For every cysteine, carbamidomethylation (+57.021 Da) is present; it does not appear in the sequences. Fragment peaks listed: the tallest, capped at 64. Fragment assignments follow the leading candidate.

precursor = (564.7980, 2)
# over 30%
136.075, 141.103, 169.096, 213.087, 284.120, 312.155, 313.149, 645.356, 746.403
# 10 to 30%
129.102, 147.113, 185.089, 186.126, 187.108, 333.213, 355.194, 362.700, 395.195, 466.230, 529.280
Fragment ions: 129.102 -> y1-H2O; 141.103 -> a2; 147.113 -> y1; 169.096 -> b2; 187.108 -> internal-VS; 213.087 -> internal-PD; 312.155 -> internal-PDV; 313.149 -> internal-PSQ; 333.213 -> y3; 466.230 -> b5-H2O; 529.280 -> y10 2+; 645.356 -> y6; 746.403 -> y7
ID: APDVTPSQVSK
Assignment confidence: very high, 99%
Modified residues: none
Molecular formula: C48H81N13O18
Explained intensity: 73%
Cleavages seen: 6 of 10
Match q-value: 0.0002
Protein match: Transcriptional regulator, MarR family (SP_0416, A0A0H2UNJ1)
Taxon: Streptococcus pneumoniae
Order not fixed by the main ion series: D3-V4, P6-Q8, V9-S10

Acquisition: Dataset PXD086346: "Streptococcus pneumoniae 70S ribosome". Sample organism: Streptococcus pneumoniae TIGR4. Sample conditions: strain: TIGR4; material: purified 70S ribosome; extract: in-gel trypsin digest, three gel slices. Digest: trypsin. Which instrument? Q Exactive HF.